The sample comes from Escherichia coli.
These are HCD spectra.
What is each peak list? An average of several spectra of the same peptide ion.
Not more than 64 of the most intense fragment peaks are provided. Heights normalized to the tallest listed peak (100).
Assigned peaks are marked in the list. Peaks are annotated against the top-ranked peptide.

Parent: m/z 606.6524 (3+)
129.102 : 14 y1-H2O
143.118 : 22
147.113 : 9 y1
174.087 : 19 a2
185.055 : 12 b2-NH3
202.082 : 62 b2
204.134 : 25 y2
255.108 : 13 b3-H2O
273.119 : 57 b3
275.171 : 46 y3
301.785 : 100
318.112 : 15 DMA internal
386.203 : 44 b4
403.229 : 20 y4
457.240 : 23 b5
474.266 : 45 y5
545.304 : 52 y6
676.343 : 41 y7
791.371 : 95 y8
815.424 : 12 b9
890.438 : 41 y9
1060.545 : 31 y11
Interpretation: NSAIASTIGLVDMAAQAGK
Est. probability: 0.99
Mods: none; Formula: C76H132N22O27S; Species: Escherichia coli; Order not shown by the fragments: N1-S2, S6-I8